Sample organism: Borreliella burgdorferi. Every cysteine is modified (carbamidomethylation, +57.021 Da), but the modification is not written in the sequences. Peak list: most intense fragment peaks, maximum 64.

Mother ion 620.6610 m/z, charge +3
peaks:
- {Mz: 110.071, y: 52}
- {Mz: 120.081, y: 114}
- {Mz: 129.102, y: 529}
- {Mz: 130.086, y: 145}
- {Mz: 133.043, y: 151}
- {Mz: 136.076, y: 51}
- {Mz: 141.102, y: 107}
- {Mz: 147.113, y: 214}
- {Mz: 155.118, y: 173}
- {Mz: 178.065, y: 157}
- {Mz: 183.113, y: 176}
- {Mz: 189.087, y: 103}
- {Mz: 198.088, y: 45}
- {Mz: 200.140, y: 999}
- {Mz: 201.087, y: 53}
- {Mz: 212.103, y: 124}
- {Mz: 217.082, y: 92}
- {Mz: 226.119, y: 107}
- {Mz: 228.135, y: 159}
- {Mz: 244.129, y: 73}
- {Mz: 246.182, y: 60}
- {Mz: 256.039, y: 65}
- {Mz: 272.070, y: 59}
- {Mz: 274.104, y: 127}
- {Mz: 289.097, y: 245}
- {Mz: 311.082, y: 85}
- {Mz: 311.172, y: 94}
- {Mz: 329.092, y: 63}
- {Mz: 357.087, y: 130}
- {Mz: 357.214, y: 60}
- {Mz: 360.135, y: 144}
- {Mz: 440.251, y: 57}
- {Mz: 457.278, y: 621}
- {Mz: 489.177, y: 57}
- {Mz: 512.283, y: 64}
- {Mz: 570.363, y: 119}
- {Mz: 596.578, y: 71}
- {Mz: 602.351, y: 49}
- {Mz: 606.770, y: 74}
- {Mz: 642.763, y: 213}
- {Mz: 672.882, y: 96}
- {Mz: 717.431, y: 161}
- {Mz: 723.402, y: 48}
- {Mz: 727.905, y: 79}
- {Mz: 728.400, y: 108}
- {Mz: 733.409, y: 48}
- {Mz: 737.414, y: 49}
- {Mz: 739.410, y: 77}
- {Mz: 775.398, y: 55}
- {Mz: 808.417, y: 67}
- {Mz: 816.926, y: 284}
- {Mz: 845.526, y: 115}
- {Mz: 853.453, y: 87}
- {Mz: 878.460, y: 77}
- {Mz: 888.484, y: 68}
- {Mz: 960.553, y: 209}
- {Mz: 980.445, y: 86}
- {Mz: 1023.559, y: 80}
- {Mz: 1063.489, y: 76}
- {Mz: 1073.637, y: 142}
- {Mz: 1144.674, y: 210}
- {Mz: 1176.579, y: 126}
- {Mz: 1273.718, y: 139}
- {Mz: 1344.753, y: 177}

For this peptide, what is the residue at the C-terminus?
K = lysine.

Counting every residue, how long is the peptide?
It contains 16 residues.

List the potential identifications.
1) NICQAEALDKFLPNVK - 99%

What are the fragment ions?
a2 (200.140); y4 (457.278); y1-H2O (129.102); y14++ (816.926); internal-CQ (289.097); y1 (147.113); y10 (1144.674); y8 (960.553); y12 (1344.753); y6 (717.431); b2 (228.135); imm C(cam) (133.043); y1-NH3 (130.086); internal-CQA (360.135); y9 (1073.637); y11 (1273.718); internal-PN (212.103); y5 (570.363); y7 (845.526); imm F (120.081); y13-NH3++ (728.400); y12++ (672.882); internal-PNV (311.172); y13-H2O++ (727.905); internal-DK (244.129); y14-NH3++ (808.417); internal-LDK (357.214); y2 (246.182); y4-NH3 (440.251); internal-CQAE (489.177); internal-AE (201.087)

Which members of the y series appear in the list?
y1, y2, y4, y5, y6, y7, y8, y9, y10, y11, y12 and y14.